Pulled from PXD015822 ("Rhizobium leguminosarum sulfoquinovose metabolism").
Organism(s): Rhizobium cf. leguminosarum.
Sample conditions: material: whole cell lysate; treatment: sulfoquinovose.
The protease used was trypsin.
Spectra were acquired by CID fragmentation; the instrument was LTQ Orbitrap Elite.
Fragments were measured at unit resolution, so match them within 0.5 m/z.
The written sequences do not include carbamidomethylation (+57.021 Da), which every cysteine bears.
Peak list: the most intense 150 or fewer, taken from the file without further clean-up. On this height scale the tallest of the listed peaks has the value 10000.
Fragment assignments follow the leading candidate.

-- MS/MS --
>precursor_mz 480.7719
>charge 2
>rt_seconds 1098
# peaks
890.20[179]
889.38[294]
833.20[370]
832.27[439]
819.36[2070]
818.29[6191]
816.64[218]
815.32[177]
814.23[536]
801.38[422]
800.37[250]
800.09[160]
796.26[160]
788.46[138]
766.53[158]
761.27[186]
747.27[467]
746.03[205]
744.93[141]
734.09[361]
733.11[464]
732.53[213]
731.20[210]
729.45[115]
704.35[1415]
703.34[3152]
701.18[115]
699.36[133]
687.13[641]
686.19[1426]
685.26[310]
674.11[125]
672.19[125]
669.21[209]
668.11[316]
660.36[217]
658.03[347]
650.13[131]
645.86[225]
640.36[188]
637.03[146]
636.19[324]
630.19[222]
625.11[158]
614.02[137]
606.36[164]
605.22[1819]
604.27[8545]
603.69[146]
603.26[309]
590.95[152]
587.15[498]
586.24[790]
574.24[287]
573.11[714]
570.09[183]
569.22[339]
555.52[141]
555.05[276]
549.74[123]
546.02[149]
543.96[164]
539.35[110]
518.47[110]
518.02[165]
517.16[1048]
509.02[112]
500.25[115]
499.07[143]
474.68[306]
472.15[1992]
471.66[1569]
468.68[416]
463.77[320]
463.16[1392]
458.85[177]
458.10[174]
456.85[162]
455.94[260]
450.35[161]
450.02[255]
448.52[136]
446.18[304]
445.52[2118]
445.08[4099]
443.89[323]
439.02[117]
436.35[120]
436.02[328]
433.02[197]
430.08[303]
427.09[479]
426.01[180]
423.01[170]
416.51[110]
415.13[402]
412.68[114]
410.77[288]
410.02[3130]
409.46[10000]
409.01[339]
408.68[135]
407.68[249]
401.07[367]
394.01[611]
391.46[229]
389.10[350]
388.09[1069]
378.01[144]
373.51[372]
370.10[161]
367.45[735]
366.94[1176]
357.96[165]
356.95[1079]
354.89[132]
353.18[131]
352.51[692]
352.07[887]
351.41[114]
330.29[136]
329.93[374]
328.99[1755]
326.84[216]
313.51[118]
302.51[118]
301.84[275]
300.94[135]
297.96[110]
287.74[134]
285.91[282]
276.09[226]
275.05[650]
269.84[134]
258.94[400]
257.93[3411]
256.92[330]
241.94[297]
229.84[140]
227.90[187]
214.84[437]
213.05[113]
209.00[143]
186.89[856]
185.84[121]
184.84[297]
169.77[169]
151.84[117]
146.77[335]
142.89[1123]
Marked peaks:
275.05: y_2
388.09: y_3
517.16: y_4
604.27: y_5
703.34: y_6
352.07: y_6^2
818.29: y_7
409.46: y_7^2
889.38: y_8
445.08: y_8^2
142.89: b_2
257.93: b_3
356.95: b_4
573.11: b_6
686.19: b_7
814.23: b_8
586.24: y_5-H2O
685.26: y_6-H2O
800.37: y_7-H2O
555.05: b_6-H2O
668.11: b_7-H2O
328.99: a_4
471.66: parent-H2O^2
357.96: b_4 13C
389.10: y_3 13C
518.02: y_4 13C
574.24: b_6 13C
605.22: y_5 13C
687.13: b_7 13C
704.35: y_6 13C
815.32: b_8 13C
819.36: y_7 13C
890.20: y_8 13C
What it could be:
- AADVSELKK - 99%
Theoretical neutral mass: 959.5288 Da
Precursor error: +0.5 ppm
Backbone bonds with an ion: 8 of 8
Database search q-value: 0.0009
Measured neutral mass: 959.529 Da
Termini: one end was not made by the enzyme
Residues the ladder does not order: none